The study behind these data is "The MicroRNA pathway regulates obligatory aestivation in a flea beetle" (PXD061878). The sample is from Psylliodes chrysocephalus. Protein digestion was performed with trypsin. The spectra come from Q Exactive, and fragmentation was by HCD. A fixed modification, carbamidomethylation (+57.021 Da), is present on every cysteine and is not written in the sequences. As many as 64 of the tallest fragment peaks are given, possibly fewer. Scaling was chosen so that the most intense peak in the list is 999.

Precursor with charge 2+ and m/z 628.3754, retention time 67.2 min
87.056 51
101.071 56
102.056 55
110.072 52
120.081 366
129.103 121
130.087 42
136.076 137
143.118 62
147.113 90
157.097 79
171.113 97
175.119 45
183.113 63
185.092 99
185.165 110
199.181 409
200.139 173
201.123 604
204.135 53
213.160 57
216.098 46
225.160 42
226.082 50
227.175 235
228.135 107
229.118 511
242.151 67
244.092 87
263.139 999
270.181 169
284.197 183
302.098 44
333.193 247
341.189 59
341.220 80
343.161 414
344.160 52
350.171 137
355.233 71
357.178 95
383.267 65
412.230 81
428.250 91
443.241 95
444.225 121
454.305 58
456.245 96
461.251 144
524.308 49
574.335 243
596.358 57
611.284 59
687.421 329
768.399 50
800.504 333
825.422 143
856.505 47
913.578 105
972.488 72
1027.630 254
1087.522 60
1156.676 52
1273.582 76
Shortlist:
  VENLLLLQWK - 99%
PTMs: none | Elemental formula: C60H98N14O15 | Theoretical neutral mass: 1254.7336 Da | Backbone bonds with an ion: 9 of 9 | Precursor neutral mass: 1254.736 Da
Matched peaks: 147.11: y1, 333.19: y2, 461.25: y3, 574.34: y4, 687.42: y5, 800.50: y6, 1027.63: y8, 1156.68: y9, 229.12: b2, 343.16: b3, 456.25: b4, 129.10: y1-H2O, 130.09: y1-NH3, 443.24: y3-H2O, 444.23: y3-NH3, 201.12: a2, 428.25: a4, 341.22: int NLL, 355.23: int LLQ, 357.18: int ENL, 454.31: int NLLL, 87.06: imm. N, 101.07: imm. Q, 102.06: imm. E